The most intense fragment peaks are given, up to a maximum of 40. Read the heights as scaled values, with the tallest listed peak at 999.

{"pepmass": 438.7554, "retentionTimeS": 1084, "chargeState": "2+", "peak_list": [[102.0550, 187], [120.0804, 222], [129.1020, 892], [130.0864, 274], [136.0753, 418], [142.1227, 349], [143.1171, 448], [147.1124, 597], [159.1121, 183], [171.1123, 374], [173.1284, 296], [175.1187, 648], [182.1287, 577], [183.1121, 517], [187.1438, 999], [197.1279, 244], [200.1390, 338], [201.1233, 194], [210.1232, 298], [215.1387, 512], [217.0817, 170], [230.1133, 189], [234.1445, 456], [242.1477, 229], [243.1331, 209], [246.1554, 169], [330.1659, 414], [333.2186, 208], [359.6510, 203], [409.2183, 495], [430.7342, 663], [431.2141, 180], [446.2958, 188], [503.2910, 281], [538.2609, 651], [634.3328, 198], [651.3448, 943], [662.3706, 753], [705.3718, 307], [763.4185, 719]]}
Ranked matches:
#1 ITSELVSK (favoured)
#2 LTDTLVSK (outside chance)
The evidence is split between these peptides.
Annotated peaks, taking the likeliest candidate: 147.1124 y1+ | 234.1445 y2+ | 446.2958 y4+ | 662.3706 y6+ | 763.4185 y7+ | 215.1387 b2+ | 431.2141 b4+ | 129.1020 y1-H2O+ | 130.0864 y1-NH3+ | 197.1279 b2-H2O+ | 187.1438 a2+ | 330.1659 int SEL | 102.0550 Imm-E

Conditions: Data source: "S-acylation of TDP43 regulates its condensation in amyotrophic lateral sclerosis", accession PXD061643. Source species: Homo sapiens. Recorded for this sample: strain: SH-SY5Y; material: cells; genotype: TurboID-TDP43 wild type; extract: streptavidin pull-down. Proteins were cut into peptides with trypsin. Spectra from Q Exactive, fragmentation method HCD.